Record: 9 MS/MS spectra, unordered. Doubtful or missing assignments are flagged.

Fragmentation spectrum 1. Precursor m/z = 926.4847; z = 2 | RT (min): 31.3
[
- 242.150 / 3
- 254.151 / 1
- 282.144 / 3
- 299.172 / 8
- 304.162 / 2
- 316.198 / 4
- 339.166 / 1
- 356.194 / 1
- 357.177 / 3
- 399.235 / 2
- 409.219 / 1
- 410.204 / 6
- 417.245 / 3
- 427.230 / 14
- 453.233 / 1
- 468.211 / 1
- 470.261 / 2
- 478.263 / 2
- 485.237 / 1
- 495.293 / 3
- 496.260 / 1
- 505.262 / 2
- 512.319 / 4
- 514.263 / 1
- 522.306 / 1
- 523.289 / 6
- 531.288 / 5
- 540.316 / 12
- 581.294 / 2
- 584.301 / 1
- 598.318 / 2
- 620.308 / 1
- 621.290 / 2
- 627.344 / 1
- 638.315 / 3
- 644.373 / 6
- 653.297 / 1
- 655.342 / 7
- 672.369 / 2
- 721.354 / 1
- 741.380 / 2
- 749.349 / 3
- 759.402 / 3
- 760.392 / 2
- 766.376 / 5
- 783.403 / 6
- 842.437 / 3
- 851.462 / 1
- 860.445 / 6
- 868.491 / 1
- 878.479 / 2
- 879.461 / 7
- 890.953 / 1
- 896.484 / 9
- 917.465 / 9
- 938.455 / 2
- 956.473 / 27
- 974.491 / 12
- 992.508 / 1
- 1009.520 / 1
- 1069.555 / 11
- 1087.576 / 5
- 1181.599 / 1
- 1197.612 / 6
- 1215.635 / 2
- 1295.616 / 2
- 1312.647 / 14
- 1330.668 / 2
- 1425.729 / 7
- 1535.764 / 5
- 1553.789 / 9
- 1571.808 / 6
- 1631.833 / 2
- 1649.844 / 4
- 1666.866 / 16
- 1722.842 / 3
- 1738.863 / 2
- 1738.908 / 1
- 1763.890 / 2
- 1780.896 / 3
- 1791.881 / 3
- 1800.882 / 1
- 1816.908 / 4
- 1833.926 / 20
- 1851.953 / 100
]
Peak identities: {"y2 +ER": 304.162, "y3 +L": 417.245, "y4 +N": 531.288, "y5 +L": 644.373, "y6 +D": 759.402, "y7 +T[Dehydrated]": 842.437, "y8 +N": 956.473, "y9 +I": 1069.555, "y10 +Q": 1197.612, "y11 +D": 1312.647, "y12 +I": 1425.729, "y13 +Q": 1553.789, "y14 +L": 1666.866, "y15 +N": 1780.896, "y15++": 890.953, "b3 +ANL": 299.172, "b4 +Q": 427.230, "b5 +I": 540.316, "b6 +D": 655.342, "b7 +Q": 783.403, "b8 +I": 896.484, "y3-H2O": 399.235, "y4-NH3": 514.263, "y5-NH3": 627.344, "y6-H2O": 741.380, "y8-H2O": 938.455, "y11-NH3": 1295.616, "y13-H2O": 1535.764, "y14-NH3": 1649.844, "y15-NH3": 1763.890, "b3-NH3": 282.144, "b4-H2O": 409.219, "b4-NH3": 410.204, "b5-H2O": 522.306, "b5-NH3": 523.289, "b6-NH3": 638.315, "b7-NH3": 766.376, "b8-H2O": 878.479, "b8-NH3": 879.461, "b9-H2O": 992.508, "a5": 512.319, "a8": 868.491, "precursor-H2O++": 917.465, "precursor": 1851.953, "int LQ": 242.150, "int NLQ": 356.194, "int QID": 357.177, "int LQID": 470.261, "int QIDQ": 485.237}
Top candidate: ANLQIDQINT[Dehydrated]DLNLER, tentative, 60% / ANLQIDQINTD[Dehydrated]LNLER, speculative, 15%
These differ only in where the modification sits.

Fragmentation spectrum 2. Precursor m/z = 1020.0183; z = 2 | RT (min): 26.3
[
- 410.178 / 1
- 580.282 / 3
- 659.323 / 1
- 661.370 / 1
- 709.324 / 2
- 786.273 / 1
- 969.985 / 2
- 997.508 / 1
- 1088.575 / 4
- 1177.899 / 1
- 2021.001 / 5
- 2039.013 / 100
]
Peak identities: {"y5": 661.370, "y9": 1088.575, "b3 +[Carbamidomethyl]-HSQ": 410.178, "b5 +AV": 580.282, "b6 +E": 709.324, "precursor": 2039.013}
Top candidate: [Carbamidomethyl]-HSQAVEELADQLEQTKR, speculative, 20% / H[Carbamidomethyl]SQAVEELADQLEQTKR, speculative, 20%
These differ only in where the modification sits.

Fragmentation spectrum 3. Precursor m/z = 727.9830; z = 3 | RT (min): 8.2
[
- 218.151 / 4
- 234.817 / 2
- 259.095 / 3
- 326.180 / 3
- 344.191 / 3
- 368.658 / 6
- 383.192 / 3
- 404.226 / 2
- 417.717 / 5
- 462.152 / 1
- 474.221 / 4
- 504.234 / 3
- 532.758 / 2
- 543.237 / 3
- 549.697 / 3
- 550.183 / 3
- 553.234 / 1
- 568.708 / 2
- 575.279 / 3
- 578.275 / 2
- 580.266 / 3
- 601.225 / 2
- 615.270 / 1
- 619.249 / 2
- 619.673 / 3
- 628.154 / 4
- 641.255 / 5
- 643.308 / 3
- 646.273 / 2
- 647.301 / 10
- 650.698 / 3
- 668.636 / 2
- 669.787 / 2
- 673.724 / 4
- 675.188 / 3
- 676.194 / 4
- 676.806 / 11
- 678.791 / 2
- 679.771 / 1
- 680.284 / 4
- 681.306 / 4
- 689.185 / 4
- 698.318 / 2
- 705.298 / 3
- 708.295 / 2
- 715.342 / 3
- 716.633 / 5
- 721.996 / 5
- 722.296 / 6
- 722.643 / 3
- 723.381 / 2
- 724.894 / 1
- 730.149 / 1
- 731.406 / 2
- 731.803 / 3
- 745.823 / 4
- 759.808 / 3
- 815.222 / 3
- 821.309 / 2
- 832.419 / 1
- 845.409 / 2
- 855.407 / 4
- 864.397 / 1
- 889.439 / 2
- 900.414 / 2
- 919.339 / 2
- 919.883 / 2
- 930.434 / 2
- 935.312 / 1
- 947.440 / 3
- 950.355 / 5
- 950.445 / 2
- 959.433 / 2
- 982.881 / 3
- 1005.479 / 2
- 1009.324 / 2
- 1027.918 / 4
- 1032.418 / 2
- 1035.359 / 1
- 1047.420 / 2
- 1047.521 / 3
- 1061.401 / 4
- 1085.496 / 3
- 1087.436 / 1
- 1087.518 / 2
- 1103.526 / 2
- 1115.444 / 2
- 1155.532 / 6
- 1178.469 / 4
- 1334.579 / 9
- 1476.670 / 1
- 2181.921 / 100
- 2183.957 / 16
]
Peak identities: {"y2 +AK": 218.151, "y7": 647.301, "y8 +K[Carbamidomethyl]": 832.419, "y9 +G": 889.439, "y11 +VD": 1103.526, "y13++ +EE": 681.306, "y14 +D": 1476.670, "y17++ +DC[Carbamidomethyl]S": 919.883, "b4": 344.191, "b6 +DC[Carbamidomethyl]": 619.249, "b8 +SD": 821.309, "b9 +E": 950.355, "b11 +EV": 1178.469, "b19++": 982.881, "b4-H2O": 326.180, "b10-H2O": 1061.401, "b14-NH3++": 759.808, "precursor-NH3+++": 722.296, "precursor": 2181.921}
Top candidate: KGTGDC[Carbamidomethyl]SDEEVDGK[Carbamidomethyl]ADGADAK, tentative, 60% / KGTGDC[Carbamidomethyl]SDEE[Carbamidomethyl]VDGKADGADAK, speculative, 10%
These differ only in where the modification sits.

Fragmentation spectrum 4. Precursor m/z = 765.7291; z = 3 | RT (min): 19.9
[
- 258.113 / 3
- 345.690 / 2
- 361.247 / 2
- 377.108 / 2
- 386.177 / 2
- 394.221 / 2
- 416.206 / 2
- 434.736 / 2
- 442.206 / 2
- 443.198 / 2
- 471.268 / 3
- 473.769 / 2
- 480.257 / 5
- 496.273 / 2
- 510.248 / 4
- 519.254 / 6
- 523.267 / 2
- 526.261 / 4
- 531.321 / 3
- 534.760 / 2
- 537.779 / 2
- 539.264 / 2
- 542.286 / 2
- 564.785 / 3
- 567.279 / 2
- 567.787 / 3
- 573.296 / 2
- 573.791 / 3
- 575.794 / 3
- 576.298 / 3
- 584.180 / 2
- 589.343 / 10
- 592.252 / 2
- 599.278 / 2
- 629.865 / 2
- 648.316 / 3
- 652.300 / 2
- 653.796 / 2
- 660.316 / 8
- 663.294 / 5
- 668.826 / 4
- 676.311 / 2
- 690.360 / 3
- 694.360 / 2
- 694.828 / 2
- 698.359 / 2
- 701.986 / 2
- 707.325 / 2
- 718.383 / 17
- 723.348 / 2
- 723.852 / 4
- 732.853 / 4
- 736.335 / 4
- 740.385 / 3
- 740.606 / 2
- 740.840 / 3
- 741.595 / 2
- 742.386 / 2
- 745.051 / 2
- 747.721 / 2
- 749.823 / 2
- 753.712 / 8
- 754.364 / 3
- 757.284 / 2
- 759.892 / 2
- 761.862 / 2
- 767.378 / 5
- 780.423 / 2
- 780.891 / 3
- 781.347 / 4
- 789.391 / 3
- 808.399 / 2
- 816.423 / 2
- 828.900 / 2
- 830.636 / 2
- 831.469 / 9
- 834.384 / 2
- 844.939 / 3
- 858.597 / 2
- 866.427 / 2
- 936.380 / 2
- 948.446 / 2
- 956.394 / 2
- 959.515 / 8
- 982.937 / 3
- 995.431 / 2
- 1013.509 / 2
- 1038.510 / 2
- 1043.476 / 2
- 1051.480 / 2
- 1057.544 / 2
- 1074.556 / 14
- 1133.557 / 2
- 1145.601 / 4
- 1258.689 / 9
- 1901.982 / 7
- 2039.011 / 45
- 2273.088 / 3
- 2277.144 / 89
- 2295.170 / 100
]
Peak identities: {"y4": 589.343, "y5 +E": 718.383, "y6 +L": 831.469, "y7 +Q": 959.515, "y8 +D": 1074.556, "y8++": 537.779, "y9 +A": 1145.601, "y9++": 573.296, "y10 +L": 1258.689, "y11++ +E": 694.360, "y16": 1901.982, "y17 +H": 2039.011, "b3 +QKH": 394.221, "b9++": 519.254, "b10++ +L": 575.794, "b12++ +AD": 668.826, "b13++ +Q": 732.853, "b14++ +L": 789.391, "y7-H2O++": 471.268, "y8-NH3": 1057.544, "y9-NH3++": 564.785, "b9-H2O++": 510.248, "b10-NH3": 1133.557, "b10-NH3++": 567.279, "b12-NH3++": 660.316, "b13-H2O++": 723.852, "b14-NH3++": 780.891, "precursor": 2295.170, "b10++ isotope": 576.298}
Top candidate: QKHSQAVEELADQLEQTK[Carbamidomethyl]R, fair, 70%

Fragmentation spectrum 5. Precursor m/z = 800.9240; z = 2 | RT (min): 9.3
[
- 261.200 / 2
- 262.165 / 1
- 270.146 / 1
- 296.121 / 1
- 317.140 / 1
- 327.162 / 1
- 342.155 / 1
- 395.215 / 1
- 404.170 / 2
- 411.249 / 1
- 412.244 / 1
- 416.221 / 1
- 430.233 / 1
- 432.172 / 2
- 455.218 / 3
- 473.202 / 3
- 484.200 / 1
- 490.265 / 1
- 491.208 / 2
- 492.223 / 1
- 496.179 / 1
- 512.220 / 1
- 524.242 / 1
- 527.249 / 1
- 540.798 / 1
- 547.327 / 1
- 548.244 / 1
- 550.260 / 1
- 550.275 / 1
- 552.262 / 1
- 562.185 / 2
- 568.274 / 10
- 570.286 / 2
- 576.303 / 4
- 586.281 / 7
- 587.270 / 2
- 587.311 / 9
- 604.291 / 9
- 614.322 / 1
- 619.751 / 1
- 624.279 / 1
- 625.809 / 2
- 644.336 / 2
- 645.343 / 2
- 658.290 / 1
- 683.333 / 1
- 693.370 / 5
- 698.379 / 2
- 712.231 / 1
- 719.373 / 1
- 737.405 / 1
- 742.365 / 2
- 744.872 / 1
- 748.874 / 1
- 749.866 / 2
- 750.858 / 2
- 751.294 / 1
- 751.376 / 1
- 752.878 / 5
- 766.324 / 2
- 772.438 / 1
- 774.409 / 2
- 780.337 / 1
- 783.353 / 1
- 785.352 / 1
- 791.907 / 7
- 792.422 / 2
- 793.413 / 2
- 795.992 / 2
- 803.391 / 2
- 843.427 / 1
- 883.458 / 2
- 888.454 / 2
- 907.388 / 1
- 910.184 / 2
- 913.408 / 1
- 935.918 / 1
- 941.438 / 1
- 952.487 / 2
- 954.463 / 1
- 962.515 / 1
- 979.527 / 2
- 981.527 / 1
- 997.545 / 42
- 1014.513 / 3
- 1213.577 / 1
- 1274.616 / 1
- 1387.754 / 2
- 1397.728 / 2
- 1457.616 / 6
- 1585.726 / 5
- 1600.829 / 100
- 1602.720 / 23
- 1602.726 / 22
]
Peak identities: {"y4": 490.265, "y5 +P": 587.311, "y6 +K[Carbamidomethyl]": 772.438, "y8 +PQ": 997.545, "y12++": 693.370, "b3 +SQT": 317.140, "b4 +S": 404.170, "b5 +S": 491.208, "b6 +I": 604.291, "b9 +PQK[Carbamidomethyl]": 1014.513, "y5-NH3": 570.286, "y7-NH3": 883.458, "y8-H2O": 979.527, "y13-NH3++": 748.874, "b5-H2O": 473.202, "b6-H2O": 586.281, "b6-NH3": 587.270, "b7-H2O": 683.333, "precursor-H2O++": 791.907, "precursor": 1600.829, "int PQT": 327.162}
Top candidate: SQTSSIPQK[Carbamidomethyl]PQTNK, fair, 75%

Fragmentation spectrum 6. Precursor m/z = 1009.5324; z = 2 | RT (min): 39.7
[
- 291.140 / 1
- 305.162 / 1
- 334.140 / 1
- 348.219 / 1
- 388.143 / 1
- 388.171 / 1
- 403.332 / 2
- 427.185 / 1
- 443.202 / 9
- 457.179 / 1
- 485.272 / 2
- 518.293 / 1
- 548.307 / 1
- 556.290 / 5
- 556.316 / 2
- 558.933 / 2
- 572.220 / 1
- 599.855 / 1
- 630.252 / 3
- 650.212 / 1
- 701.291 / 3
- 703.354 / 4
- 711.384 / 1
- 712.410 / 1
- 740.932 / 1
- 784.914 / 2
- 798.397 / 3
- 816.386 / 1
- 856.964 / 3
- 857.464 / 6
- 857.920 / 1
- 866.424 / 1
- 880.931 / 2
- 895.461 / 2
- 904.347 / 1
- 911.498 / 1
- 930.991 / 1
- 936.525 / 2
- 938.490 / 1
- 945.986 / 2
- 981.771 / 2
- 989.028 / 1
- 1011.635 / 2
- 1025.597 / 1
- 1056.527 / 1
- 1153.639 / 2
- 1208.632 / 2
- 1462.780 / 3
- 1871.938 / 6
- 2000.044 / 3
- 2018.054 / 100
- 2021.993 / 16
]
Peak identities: {"y7": 711.384, "y8 +S": 798.397, "y9 +L": 911.498, "y13": 1462.780, "y15++ +HI": 856.964, "b3 +[Carbamidomethyl]-TFH": 443.202, "b4 +I": 556.290, "b5 +F": 703.354, "b6 +Y": 866.424, "b16": 1871.938, "precursor": 2018.054, "y15++ isotope": 857.464}
Top candidate: [Carbamidomethyl]-TFHIFYQLLSGAGEHLK, fair, 65% / TFH[Carbamidomethyl]IFYQLLSGAGEHLK, speculative, 5%
These differ only in where the modification sits.

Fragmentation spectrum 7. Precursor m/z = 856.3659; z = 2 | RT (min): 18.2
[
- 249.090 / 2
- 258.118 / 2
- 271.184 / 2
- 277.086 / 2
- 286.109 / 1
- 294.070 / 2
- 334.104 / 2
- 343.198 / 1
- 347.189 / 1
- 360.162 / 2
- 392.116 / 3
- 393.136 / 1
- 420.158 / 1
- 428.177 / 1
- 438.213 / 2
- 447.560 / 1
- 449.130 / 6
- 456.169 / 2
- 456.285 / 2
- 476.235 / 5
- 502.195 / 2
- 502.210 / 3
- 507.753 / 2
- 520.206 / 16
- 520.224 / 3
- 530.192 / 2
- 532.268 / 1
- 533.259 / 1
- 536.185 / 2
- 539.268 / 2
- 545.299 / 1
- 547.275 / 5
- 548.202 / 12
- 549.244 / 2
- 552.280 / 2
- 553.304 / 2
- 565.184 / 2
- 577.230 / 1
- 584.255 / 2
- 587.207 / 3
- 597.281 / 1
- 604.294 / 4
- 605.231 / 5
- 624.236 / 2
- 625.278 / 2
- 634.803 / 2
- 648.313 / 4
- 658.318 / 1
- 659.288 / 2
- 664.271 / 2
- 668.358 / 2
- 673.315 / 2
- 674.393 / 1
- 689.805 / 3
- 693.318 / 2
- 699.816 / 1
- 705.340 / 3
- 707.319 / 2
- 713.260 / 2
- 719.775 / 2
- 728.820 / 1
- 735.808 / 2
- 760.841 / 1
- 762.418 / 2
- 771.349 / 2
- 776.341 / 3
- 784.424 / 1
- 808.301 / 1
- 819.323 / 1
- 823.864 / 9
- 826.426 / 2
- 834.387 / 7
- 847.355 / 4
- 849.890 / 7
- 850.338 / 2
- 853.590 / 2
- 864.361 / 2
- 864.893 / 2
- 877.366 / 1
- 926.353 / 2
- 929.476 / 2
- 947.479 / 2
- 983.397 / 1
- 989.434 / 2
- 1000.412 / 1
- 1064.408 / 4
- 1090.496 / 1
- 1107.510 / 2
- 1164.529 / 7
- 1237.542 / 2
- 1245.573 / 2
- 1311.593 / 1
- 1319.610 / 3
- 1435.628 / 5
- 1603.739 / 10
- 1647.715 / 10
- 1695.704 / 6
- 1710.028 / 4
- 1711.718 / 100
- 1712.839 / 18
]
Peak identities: {"y3 +EAK": 347.189, "y4 +E": 476.235, "y5 +A": 547.275, "y6 +T": 648.313, "y7 +E[Carbamidomethyl]": 834.387, "y8 +L": 947.479, "y9 +C[Carbamidomethyl]": 1107.510, "y10 +G": 1164.529, "y13 +DGV": 1435.628, "b2 +M[Oxidation]E": 277.086, "b3 +D": 392.116, "b4 +G": 449.130, "b5 +V": 548.202, "b6 +G": 605.231, "b9 +C[Carbamidomethyl]LE[Carbamidomethyl]": 1064.408, "y11-H2O": 1245.573, "b5-H2O": 530.192, "b6-H2O": 587.207, "b9-CH4SO": 1000.412, "a2": 249.090, "a5": 520.206, "a6": 577.230, "precursor-H2O++": 847.355, "precursor": 1711.718}
Top candidate: M[Oxidation]EDGVGC[Carbamidomethyl]LE[Carbamidomethyl]TAEEAK, fair, 65% / M[Oxidation]EDGVGC[Carbamidomethyl]LETAE[Carbamidomethyl]EAK, speculative, 10%
These differ only in where the modification sits.

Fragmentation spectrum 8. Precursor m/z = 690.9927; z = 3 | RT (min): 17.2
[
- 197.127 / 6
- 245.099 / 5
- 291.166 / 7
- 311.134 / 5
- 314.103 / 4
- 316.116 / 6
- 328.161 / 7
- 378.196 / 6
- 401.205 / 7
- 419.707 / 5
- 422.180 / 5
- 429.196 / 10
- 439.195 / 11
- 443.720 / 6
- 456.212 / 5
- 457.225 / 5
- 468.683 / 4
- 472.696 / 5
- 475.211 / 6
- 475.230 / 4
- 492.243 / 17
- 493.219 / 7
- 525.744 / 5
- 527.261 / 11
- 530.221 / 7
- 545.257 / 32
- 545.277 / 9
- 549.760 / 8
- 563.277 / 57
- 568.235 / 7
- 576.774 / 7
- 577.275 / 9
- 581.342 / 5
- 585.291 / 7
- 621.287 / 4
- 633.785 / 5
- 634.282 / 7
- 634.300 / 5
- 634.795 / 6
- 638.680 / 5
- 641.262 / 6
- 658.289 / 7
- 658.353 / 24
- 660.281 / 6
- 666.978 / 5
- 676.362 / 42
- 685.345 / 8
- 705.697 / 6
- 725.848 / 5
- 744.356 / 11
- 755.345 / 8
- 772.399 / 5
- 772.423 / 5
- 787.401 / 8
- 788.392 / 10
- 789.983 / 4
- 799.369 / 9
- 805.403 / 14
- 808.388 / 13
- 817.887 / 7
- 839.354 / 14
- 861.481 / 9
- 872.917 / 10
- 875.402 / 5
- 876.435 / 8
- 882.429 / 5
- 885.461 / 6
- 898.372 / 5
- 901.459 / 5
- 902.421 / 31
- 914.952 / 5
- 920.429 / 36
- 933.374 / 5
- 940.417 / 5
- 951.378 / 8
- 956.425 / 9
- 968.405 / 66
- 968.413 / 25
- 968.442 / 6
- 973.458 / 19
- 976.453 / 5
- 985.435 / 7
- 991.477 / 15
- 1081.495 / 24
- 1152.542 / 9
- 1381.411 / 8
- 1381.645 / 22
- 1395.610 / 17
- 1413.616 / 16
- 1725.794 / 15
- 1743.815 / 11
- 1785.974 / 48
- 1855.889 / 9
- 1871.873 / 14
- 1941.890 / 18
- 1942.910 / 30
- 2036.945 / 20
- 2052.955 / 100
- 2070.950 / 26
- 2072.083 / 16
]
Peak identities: {"y3 +SGK": 291.166, "y4 +S": 378.196, "y5 +N": 492.243, "y6 +A": 563.277, "y7 +I": 676.362, "y8 +E": 805.403, "y9 +D[Dehydrated]": 902.421, "y10 +A": 973.458, "y15++": 808.388, "y16 +Q": 1743.815, "y17 +Q": 1871.873, "y18 +A": 1942.910, "b3 +QAQ": 328.161, "b8": 985.435, "b8++": 493.219, "b9++ +L": 549.760, "b11++ +AD[Dehydrated]": 633.785, "b12 +E": 1395.610, "y5-NH3": 475.211, "y7-H2O": 658.353, "y8-H2O": 787.401, "y10-NH3": 956.425, "y15-H2O++": 799.369, "y16-H2O": 1725.794, "b3-NH3": 311.134, "b4-NH3": 439.195, "b5-NH3": 568.235, "b8-NH3": 968.405, "b9-NH3": 1081.495, "int DELA": 429.196, "int ERDE": 530.221, "b11++ isotope": 634.282}
Top candidate: QAQQERDELAD[Dehydrated]EIANSSGK, fair, 80%

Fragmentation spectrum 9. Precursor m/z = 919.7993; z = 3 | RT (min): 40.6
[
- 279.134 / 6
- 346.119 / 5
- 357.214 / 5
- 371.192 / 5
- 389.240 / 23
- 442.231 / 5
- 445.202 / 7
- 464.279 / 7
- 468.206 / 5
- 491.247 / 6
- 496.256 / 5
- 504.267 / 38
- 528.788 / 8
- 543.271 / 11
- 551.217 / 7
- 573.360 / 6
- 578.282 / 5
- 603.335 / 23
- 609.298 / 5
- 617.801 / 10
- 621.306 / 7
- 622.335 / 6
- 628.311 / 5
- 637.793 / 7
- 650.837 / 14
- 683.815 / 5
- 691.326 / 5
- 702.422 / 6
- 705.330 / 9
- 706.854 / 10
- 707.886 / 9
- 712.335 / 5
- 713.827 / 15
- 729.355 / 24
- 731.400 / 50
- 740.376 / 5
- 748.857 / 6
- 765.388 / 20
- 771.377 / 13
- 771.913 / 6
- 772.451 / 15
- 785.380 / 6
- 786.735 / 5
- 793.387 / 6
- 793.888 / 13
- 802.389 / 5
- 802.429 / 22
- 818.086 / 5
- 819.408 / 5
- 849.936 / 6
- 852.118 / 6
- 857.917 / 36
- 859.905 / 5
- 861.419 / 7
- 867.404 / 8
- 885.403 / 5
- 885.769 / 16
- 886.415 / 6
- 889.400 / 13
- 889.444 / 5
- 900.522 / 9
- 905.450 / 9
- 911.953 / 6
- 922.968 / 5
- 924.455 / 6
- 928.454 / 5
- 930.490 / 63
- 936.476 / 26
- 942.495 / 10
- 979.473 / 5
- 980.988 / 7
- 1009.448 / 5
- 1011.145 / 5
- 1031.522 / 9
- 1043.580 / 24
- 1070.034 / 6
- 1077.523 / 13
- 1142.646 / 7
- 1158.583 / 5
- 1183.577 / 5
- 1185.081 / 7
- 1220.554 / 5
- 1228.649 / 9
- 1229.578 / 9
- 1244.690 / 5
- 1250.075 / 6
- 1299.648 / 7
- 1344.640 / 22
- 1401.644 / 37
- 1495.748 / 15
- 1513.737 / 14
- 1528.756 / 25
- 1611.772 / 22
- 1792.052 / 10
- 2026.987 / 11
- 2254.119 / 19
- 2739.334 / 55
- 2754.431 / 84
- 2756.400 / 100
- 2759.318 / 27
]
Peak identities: {"y3 +ELK": 389.240, "y4 +D": 504.267, "y5 +V": 603.335, "y6 +Q": 731.400, "y7 +A": 802.429, "y8 +Q": 930.490, "y9 +L": 1043.580, "y11++ +AE[Carbamidomethyl]": 650.837, "b3 +KLD": 357.214, "b5 +GE": 543.271, "b12": 1344.640, "b13++ +I": 729.355, "b14 +A": 1528.756, "b15++ +E[Carbamidomethyl]": 857.917, "b18 +LQA": 2026.987, "b20 +QV": 2254.119, "b21++ +D": 1185.081, "y22-NH3++": 1250.075, "b16-H2O++": 905.450, "int IAE[Carbamidomethyl]": 371.192}
Top candidate: KLDGETTDLQDQIAE[Carbamidomethyl]LQAQVDELK, tentative, 40% / KLDGE[Carbamidomethyl]TTDLQDQIAELQAQVDELK, speculative, 15% / KLDGETTD[Carbamidomethyl]LQDQIAELQAQVDELK, speculative, 5%
These differ only in where the modification sits.

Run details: The specimen is from Mus musculus. The sample: material: bone marrow myeloma cells; treatment: immunoprecipitation with anti-YBX1 antibody; extract: YBX1 immunoprecipitate, in-gel trypsin digest. Protein cleavage by trypsin. Mass spectrometer Q Exactive HF, fragmentation CID.